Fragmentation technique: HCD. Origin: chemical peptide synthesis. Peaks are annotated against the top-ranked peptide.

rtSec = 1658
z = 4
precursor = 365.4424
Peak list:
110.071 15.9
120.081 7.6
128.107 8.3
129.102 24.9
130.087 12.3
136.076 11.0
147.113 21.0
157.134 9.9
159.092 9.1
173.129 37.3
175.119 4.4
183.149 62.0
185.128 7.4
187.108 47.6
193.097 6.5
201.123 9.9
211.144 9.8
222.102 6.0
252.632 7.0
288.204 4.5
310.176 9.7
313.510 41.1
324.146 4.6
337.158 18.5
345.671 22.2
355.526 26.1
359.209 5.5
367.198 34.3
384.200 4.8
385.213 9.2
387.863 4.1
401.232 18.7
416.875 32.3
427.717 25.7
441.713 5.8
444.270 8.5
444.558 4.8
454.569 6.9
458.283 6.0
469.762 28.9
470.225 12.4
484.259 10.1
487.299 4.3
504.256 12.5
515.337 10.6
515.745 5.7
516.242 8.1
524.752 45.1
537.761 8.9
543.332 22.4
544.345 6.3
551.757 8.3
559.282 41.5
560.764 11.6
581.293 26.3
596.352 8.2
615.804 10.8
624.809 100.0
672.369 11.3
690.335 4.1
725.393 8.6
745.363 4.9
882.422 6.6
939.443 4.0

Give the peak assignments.
- y1 +K, 147.113
- y2 +Y, 310.176
- y3 +G, 367.198
- y4 +H, 504.256
- y4(2+), 252.632
- y5 +W, 690.335
- y5(2+), 345.671
- y8(2+) +SRD, 524.752
- y9(2+) +I, 581.293
- y9(3+), 387.863
- y10(2+) +S, 624.809
- y10(3+), 416.875
- y11(3+) +I, 454.569
- b2 +PI, 211.144
- b7(2+), 385.213
- y1-H2O, 129.102
- y1-NH3, 130.087
- y5-NH3(2+), 337.158
- y8-H2O(2+), 515.745
- y8-NH3(2+), 516.242
- y10-H2O(2+), 615.804
- a2, 183.149
- int. IS-CO, 173.129
- int. IS, 201.123
- int. WH, 324.146
- immonium H, 110.071
- immonium Y, 136.076
- immonium W, 159.092

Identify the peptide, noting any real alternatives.
PISISRDWHGYK (almost certain, 99%)

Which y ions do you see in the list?
y1, y2, y3, y4, y5, y8, y9, y10 and y11.